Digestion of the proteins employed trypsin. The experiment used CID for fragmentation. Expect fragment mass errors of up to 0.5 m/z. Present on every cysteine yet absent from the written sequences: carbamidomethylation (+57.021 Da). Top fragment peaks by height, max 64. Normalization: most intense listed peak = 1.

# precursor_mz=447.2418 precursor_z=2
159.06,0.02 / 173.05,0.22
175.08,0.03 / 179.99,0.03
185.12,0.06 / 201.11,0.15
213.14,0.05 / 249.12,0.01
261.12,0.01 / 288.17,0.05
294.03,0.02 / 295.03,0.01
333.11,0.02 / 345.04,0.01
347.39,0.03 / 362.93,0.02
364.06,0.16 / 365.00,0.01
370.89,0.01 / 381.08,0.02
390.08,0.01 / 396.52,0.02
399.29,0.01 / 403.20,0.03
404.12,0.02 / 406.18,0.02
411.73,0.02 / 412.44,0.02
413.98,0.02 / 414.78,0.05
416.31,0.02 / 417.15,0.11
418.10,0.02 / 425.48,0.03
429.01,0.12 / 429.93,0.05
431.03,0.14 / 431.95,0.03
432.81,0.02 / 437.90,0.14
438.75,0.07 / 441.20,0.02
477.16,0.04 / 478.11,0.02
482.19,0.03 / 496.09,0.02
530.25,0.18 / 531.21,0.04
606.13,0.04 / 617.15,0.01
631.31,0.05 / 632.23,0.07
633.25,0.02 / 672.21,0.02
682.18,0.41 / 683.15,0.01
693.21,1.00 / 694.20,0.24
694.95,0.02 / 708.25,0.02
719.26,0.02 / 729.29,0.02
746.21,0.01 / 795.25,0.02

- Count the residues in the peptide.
  Number of residues: 7.

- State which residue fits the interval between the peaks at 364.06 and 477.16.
  For a gap of 113.10, the match is leucine or isoleucine (L/I), with residue mass 113.08.

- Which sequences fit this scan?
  {"SIM(+31.99)IEIR": 0.90}

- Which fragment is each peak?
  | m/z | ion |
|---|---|
| 693.21 | y5 |
| 694.20 | y5 isotope |
| 173.05 | a2 |
| 530.25 | y4 |
| 364.06 | b3 |
| 201.11 | b2 |
| 437.90 | prec-H2O^2 |
| 417.15 | y3 |
| 288.17 | y2 |
| 531.21 | y4 isotope |
| 477.16 | b4 |
| 606.13 | b5 |
| 175.08 | y1 |
| 418.10 | y3 isotope |
| 719.26 | b6 |
| 478.11 | b4 isotope |
| 365.00 | b3 isotope |

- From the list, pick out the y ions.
  y1, y2, y3, y4 and y5.